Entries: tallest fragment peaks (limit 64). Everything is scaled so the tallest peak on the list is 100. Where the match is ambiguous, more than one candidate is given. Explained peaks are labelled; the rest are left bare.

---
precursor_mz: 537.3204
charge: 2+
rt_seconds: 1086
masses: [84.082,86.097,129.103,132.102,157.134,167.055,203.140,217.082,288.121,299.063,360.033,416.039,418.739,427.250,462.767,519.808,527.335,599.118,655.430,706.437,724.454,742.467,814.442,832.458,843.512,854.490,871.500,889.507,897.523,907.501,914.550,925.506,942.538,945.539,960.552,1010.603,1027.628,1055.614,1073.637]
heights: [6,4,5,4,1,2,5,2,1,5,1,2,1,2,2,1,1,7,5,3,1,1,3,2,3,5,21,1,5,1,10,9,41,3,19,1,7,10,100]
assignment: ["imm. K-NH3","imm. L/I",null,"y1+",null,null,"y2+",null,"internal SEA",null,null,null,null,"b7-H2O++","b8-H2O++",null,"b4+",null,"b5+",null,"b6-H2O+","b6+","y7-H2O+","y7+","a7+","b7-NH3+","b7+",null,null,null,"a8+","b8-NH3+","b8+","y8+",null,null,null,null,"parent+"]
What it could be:
* KLREKSEAI	confident
Modifications: none
Share of listed intensity explained: 75%
Bond coverage: 7 of 8
Protein: SUN domain-containing protein 1 (SUN1, O94901)
Species: Homo sapiens
Neutral mass: 1072.626 Da

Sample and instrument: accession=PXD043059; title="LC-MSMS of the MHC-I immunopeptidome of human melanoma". Organism: Homo sapiens. Sample conditions: extract: MHC class I immunoprecipitated peptides. No protease digestion was performed before the peptides were measured. The measurements were made on orbitrap.